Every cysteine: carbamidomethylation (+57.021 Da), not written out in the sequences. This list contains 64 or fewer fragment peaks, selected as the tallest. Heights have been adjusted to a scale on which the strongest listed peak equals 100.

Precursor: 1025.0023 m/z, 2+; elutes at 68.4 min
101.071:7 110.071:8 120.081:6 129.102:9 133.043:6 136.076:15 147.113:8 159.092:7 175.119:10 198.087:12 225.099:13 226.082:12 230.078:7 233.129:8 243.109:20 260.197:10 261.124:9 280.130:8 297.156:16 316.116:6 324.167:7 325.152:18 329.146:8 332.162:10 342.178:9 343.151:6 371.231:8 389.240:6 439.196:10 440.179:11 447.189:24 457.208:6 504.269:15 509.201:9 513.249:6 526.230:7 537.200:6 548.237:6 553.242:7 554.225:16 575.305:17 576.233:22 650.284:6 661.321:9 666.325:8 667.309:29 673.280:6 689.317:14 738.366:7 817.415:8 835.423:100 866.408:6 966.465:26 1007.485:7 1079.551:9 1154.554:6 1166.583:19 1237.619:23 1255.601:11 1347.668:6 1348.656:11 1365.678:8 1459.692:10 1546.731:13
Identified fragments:
835.423: y7
667.309: b6-NH3
966.465: y8
447.189: PYAD internal
1237.619: y11
576.233: PYADE internal
243.109: b2
1166.583: y10
325.152: b3-NH3
575.305: y5
554.225: b5-NH3
504.269: y4
136.076: imm. Y
689.317: PYADEL internal
225.099: b2-H2O
226.082: b2-NH3
440.179: b4-NH3
1348.656: y12-NH3
439.196: b4-H2O
260.197: y2
332.162: PYA internal
129.102: y1-H2O
261.124: PY internal
1079.551: y9
342.178: b3
233.129: PY-CO internal
147.113: y1
817.415: y7-H2O
1365.678: y12
371.231: y3-H2O
329.146: NVD internal
666.325: b6-H2O
324.167: b3-H2O
738.366: y6
101.071: a1
230.078: DN internal
553.242: b5-H2O
389.240: y3
316.116: ADE internal
457.208: b4
866.408: b8-NH3
1347.668: y12-H2O
Possible sequences:
- QNVDNLQASLMPYADELK (99%)
Formula: C88H141N23O31S
Calculated monoisotopic mass: 2047.9885 Da
Mass error: +0.8 ppm
Intensity explained: 76%
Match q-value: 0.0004
Taxon: Zalophus californianus
Neutral mass: 2047.990 Da

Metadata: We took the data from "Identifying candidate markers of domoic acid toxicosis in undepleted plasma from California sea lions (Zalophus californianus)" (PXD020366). Source organism: Zalophus californianus. Conditions of this sample: material: plasma, undepleted. The protease here was trypsin. MS/MS acquired on Orbitrap Fusion Lumos.